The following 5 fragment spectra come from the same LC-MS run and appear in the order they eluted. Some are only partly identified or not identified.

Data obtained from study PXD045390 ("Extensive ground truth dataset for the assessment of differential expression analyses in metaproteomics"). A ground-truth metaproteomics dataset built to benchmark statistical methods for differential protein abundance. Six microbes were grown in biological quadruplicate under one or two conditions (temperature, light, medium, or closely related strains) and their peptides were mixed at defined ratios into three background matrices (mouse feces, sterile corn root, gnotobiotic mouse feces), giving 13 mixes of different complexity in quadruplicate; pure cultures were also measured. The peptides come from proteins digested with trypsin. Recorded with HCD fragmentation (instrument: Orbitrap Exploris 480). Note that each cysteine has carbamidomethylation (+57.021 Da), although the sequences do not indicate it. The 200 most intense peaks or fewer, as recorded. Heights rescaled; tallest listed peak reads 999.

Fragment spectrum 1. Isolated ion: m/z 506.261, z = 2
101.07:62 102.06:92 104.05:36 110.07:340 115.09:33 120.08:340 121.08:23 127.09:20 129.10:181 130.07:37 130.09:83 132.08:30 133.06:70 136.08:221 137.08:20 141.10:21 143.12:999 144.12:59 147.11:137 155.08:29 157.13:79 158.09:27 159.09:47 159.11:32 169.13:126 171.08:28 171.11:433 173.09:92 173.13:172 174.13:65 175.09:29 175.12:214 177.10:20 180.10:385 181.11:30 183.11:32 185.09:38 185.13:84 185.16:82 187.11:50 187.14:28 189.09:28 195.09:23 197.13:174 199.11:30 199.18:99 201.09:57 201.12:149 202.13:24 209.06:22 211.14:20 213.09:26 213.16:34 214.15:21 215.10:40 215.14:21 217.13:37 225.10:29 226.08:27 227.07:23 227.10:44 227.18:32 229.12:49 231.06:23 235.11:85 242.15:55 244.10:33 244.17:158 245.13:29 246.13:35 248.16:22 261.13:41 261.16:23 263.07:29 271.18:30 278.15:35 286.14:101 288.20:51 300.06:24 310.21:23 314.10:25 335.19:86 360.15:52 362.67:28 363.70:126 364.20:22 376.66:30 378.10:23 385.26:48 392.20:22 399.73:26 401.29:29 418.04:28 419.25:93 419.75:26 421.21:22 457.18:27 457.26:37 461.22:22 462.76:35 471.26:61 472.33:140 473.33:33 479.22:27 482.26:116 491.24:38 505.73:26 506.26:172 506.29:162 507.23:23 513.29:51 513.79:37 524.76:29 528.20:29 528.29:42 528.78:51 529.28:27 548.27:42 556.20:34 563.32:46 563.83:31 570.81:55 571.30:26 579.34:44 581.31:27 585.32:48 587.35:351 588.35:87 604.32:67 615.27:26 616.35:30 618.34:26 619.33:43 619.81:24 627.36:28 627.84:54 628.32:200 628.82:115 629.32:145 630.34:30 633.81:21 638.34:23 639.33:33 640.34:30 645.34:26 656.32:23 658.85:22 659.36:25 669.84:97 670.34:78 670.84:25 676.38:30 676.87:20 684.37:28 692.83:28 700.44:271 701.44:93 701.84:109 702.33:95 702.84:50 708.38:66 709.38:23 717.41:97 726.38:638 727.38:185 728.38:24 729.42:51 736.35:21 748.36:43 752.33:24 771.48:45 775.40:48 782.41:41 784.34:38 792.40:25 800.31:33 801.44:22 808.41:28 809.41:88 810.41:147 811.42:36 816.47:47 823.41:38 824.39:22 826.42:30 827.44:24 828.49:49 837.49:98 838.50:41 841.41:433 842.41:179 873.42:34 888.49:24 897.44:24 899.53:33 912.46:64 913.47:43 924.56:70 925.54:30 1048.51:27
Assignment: AVDPFFSTK [toss-up, 50%]
Annotated peaks: [(120.08, "imm. F"), (121.08, "imm. F iso1"), (129.10, "y1-H2O+"), (130.09, "y1-NH3+"), (143.12, "a2+"), (144.12, "a2+ iso1"), (147.11, "y1+"), (171.11, "b2+"), (248.16, "y2+"), (286.14, "b3+"), (335.19, "y3+"), (360.15, "int. DPF"), (363.70, "y6++"), (364.20, "y6++ iso1"), (392.20, "int. PFF"), (421.21, "y7++"), (482.26, "y4+"), (507.23, "int. DPFF"), (708.38, "y6-H2O+"), (709.38, "y6-H2O+ iso1"), (726.38, "y6+"), (727.38, "y6+ iso1"), (728.38, "y6+ iso2"), (823.41, "y7-H2O+"), (824.39, "y7-NH3+"), (841.41, "y7+"), (842.41, "y7+ iso1")]
Likely also present: LM(+15.99)DDTSHIDAILR, charge 3, m/z 505.92; its peaks: y1+ 175.12, b2+ 261.13, y2+ 288.20, y3+ 401.29, y4+ 472.33, y5+ 587.35, y6+ 700.44, y7+ 837.49

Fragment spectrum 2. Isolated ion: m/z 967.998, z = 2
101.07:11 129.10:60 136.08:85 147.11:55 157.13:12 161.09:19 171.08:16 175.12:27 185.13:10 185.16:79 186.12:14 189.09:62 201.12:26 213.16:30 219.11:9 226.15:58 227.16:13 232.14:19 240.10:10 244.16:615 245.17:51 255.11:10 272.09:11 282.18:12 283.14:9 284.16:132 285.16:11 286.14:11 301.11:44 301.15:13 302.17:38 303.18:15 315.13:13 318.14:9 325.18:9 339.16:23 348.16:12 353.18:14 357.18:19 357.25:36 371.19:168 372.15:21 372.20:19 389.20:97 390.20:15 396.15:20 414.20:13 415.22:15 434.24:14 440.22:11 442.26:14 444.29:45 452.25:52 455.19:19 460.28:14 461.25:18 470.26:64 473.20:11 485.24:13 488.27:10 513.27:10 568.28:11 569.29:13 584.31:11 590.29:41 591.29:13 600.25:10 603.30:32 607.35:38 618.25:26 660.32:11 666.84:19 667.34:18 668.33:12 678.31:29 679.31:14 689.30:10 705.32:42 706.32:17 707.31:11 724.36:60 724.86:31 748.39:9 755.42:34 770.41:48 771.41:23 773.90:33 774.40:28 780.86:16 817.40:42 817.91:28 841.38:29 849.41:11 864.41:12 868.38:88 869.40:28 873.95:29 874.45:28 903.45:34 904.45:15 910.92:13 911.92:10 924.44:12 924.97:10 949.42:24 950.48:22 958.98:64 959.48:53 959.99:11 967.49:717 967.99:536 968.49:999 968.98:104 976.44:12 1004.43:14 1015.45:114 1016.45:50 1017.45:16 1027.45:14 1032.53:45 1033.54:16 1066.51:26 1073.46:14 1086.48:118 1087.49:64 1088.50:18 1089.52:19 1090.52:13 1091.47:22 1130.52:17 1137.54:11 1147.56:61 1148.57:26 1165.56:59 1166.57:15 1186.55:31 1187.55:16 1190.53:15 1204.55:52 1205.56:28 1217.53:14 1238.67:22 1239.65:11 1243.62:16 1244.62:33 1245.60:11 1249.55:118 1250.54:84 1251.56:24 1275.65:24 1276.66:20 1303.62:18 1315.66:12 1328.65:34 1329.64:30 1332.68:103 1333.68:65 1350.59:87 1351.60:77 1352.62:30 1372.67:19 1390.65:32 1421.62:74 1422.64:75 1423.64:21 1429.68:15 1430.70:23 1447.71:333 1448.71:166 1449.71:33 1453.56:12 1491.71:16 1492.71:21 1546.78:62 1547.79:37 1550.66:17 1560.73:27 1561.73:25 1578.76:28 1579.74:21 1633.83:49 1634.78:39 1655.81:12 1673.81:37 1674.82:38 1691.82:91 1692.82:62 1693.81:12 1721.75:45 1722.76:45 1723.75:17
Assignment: no peptide assigned

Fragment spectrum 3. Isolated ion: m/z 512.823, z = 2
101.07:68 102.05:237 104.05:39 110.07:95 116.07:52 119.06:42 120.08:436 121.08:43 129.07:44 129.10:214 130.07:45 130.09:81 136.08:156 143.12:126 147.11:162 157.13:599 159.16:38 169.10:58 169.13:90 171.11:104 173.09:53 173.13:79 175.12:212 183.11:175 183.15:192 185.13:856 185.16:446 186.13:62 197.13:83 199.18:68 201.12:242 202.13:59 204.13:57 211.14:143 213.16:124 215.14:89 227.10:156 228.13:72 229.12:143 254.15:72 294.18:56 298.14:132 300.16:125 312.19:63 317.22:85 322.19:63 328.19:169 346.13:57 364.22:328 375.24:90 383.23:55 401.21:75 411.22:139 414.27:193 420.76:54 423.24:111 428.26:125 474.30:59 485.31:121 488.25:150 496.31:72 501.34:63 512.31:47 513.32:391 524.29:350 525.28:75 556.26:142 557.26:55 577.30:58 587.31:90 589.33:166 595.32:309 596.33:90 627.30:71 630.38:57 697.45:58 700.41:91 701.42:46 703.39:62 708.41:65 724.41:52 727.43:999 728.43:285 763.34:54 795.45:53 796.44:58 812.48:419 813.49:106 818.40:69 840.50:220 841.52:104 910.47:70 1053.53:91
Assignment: ALLPEAILGK [very likely, 95%]
Modified residues: none
Bond coverage: 7 of 9
Annotated peaks: [(102.05, "imm. E"), (129.10, "y1-H2O+"), (130.09, "y1-NH3+"), (147.11, "y1+"), (157.13, "a2+"), (185.13, "b2+"), (204.13, "y2+"), (298.14, "int. PEA"), (317.22, "y3+"), (364.22, "y7++"), (411.22, "int. LPEA"), (420.76, "y8++"), (501.34, "y5+"), (630.38, "y6+"), (727.43, "y7+"), (728.43, "y7+ iso1")]
Likely also present: VIDLVAPLGK, charge 2, m/z 512.82; its peaks: b2+ 213.16, b3+ 328.19, y4+ 414.27, y5+ 485.31, y8+ 812.48

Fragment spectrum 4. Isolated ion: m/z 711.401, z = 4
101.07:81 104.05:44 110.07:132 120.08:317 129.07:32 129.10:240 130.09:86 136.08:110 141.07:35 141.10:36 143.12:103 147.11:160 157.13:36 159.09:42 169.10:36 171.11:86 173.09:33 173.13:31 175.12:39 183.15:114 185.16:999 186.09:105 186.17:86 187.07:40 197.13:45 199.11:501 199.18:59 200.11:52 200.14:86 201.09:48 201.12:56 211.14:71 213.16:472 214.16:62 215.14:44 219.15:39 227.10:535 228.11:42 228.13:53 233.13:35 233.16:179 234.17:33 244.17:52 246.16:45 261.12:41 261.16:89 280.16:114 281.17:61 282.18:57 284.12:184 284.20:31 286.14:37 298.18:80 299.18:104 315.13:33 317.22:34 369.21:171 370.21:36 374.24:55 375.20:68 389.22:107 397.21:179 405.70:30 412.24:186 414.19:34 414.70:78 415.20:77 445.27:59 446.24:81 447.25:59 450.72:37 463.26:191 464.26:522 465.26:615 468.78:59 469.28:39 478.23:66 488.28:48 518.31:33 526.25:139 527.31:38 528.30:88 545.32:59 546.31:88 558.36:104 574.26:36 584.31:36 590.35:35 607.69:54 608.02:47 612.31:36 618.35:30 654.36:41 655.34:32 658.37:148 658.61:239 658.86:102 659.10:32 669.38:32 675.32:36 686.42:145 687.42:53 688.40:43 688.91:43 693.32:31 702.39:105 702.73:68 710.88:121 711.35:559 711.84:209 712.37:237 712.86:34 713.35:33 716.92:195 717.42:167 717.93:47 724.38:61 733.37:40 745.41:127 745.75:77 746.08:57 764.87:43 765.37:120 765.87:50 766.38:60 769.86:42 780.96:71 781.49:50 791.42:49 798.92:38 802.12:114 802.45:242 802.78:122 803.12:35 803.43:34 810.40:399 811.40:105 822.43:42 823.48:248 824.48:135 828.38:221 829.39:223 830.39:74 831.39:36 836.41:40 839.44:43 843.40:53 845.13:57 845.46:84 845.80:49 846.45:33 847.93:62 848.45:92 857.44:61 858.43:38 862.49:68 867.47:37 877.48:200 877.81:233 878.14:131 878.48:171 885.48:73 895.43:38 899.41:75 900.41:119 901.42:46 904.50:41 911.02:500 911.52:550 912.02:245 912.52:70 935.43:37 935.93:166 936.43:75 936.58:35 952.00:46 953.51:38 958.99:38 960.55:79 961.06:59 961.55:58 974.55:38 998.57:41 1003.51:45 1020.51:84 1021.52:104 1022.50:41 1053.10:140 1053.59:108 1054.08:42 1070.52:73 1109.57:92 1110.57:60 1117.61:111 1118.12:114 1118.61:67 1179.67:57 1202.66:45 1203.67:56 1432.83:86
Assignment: LVPEGIEGQVPYKGPVSGVIHQLAGGLK [very likely, 85%]; LVPEGIEGQVPYKGPVSAVVHQLAGGLK [long shot, 10%]
More than one peptide fits the precursor and some of the fragments.
Modified residues: none
Bond coverage: 21 of 27
Annotated peaks (first sequence): [(101.07, "imm. Q"), (110.07, "imm. H"), (129.10, "y1-H2O+"), (130.09, "y1-NH3+"), (136.08, "imm. Y"), (147.11, "y1+"), (185.16, "a2+"), (186.09, "int. AGG"), (186.17, "a2+ iso1"), (213.16, "b2+"), (214.16, "b2+ iso1"), (228.13, "int. GGL"), (284.12, "int. PEG"), (315.13, "int. EGQ"), (317.22, "y3+"), (374.24, "y4+"), (389.22, "int. PYK"), (397.21, "int. PEGI"), (412.24, "y8++"), (445.27, "y5+"), (468.78, "y9++"), (469.28, "y9++ iso1"), (488.28, "int. VPYK"), (518.31, "y10++"), (526.25, "int. PEGIE"), (558.36, "y6+"), (590.35, "y12++"), (607.69, "y18+++"), (608.02, "y18+++ iso1"), (669.38, "y7-NH3+"), (686.42, "y7+"), (687.42, "y7+ iso1"), (688.40, "y14++"), (716.92, "y15++"), (717.42, "y15++ iso1"), (745.41, "y22+++"), (745.75, "y22+++ iso1"), (746.08, "y22+++ iso2"), (780.96, "y16++"), (802.12, "y24+++"), (802.45, "y24+++ iso1"), (802.78, "y24+++ iso2"), (803.12, "y24+++ iso3"), (823.48, "y8+"), (824.48, "y8+ iso1"), (845.13, "y25+++"), (862.49, "y17++"), (867.47, "b17-NH3++"), (877.48, "y26+++"), (877.81, "y26+++ iso1"), (878.14, "y26+++ iso2"), (878.48, "y26+++ iso3"), (911.02, "y18++"), (911.52, "y18++ iso1"), (912.02, "y18++ iso2"), (912.52, "y18++ iso3"), (960.55, "y19++"), (961.06, "y19++ iso1"), (1053.10, "y21++"), (1117.61, "y22++"), (1118.12, "y22++ iso1"), (1179.67, "y12+"), (1202.66, "y24++"), (1432.83, "y15+")]

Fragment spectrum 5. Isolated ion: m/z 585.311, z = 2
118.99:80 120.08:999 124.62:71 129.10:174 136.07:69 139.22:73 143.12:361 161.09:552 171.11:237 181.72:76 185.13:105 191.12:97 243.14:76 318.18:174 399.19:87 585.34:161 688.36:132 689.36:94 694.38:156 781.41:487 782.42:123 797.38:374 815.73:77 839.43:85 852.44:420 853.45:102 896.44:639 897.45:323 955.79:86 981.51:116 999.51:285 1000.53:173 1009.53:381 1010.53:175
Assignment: LGFGTYGRNGK [long shot, 30%]
Annotated peaks: [(120.08, "imm. F"), (129.10, "y1-H2O+"), (136.07, "imm. Y"), (143.12, "a2+"), (171.11, "b2+"), (318.18, "b3+"), (852.44, "b8+"), (999.51, "y9+")]